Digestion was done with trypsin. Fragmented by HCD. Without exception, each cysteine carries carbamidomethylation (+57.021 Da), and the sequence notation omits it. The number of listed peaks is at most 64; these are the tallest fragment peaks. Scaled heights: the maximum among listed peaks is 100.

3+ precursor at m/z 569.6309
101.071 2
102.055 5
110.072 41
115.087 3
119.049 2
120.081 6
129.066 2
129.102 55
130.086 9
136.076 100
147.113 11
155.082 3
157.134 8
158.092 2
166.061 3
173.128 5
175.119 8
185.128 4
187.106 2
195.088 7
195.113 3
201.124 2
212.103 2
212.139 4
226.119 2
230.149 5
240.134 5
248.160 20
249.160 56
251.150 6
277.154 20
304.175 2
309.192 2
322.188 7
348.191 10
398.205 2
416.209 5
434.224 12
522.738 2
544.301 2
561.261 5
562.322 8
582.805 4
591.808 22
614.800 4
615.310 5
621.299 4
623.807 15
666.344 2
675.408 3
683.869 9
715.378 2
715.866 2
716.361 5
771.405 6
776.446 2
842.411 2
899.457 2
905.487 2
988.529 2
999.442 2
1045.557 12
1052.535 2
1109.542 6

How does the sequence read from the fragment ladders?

For precursor m/z 569.6309 and charge 3+: neutral mass 1705.871 Da.

From a start of water plus a proton (19.018), the y ions read from the C-terminal end:
y1 147.113: +128.095 = K
y2 248.160: +101.047 = T
y? 434.224: +186.064 = a gap, perhaps W, or A + D, or E + G
y? 562.322: +128.098 = K
y? 675.408: +113.086 = L/I
y? 776.446: +101.038 = T
y? 905.487: +129.041 = E
y? 1052.535: +147.048 = M(+15.99)
y? 1109.542: +57.007 = G
Remaining mass between the last y ion and MH+: 597.34 = an open gap

Here is the b series, read from the N-terminus and starting from a proton (1.007):
b2 277.154: +276.147 = a gap, perhaps L/I + Y
b3 348.191: +71.037 = A

Given the precursor mass, the b ion at 348.191 and the y ion at 1109.542 break bonds that are 250.15 apart: a gap, perhaps H + L/I

Reading, N- to C-terminus: {276.147}A{250.15}GM(ox)ETLK{186.064}TK (unresolved stretches are given as masses). Read L as L or I.

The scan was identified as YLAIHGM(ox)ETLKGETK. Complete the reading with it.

276.147 = YL (calculated 276.147)
250.15 = IH (calculated 250.143)
186.064 = GE (calculated 186.064)
Calculated mass 1705.871 Da; observed 1705.871 Da.

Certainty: very high
Matched peaks: imm Y (136.076) | a2 (249.160) | y1-H2O (129.102) | imm H (110.072) | y11-CH4SO²⁺ (591.808) | b2 (277.154) | y2 (248.160) | y11²⁺ (623.807) | y10-CH4SO (1045.557) | y4 (434.224) | y1 (147.113) | b3 (348.191) | y13-CH4SO²⁺ (683.869) | y1-NH3 (130.086) | y5 (562.322) | internal LA-CO (157.134) | internal AIH (322.188) | internal HG (195.088) | y10 (1109.542) | internal IH (251.150) | imm E (102.055) | y4-H2O (416.209) | y2-H2O (230.149) | internal LA (185.128) | y11-H2O²⁺ (614.800) | y6 (675.408) | y9-CH4SO (988.529) | y7 (776.446) | y8 (905.487) | y9 (1052.535) | y5-H2O (544.301) | y13²⁺ (715.866)